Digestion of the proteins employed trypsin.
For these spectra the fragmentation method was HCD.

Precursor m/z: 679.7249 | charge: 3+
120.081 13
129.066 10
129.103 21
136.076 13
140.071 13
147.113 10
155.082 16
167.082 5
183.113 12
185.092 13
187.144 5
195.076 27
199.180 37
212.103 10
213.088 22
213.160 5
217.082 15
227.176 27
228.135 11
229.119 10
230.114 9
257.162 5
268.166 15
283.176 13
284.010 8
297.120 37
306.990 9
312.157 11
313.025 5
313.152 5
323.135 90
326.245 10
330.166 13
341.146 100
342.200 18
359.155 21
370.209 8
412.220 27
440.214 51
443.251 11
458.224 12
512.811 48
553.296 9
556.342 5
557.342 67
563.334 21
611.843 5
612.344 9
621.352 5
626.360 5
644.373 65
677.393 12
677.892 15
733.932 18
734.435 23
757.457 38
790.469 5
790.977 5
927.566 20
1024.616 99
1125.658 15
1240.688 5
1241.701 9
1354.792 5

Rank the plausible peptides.
ETQVILLDTPGIISPGKQK (confident, 99%)

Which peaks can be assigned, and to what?
147.113 y1 | 557.342 y5 | 644.373 y6 | 757.457 y7 | 927.566 y9 | 1024.616 y10 | 512.811 y10^2 | 1125.658 y11 | 563.334 y11^2 | 1240.688 y12 | 677.393 y13^2 | 733.932 y14^2 | 790.469 y15^2 | 359.155 b3 | 458.224 b4 | 129.103 y1-H2O | 257.162 y2-H2O | 626.360 y6-H2O | 611.843 y12-H2O^2 | 213.088 b2-H2O | 341.146 b3-H2O | 440.214 b4-H2O | 553.296 b5-H2O | 155.082 internal PG | 167.082 internal SP-H2O | 185.092 internal SP | 199.180 internal IL-CO | 212.103 internal TQ-H2O | 213.160 internal VI | 217.082 internal DT | 227.176 internal IL | 228.135 internal QV | 229.119 internal LD | 230.114 internal TQ | 268.166 internal PGI | 283.176 internal PGK | 312.157 internal LDT-H2O | 326.245 internal VIL | 330.166 internal LDT | 342.200 internal LLD | 370.209 internal SPGK | 443.251 internal LLDT | 677.892 y13^2 M+1 | 734.435 y14^2 M+1 | 790.977 y15^2 M+1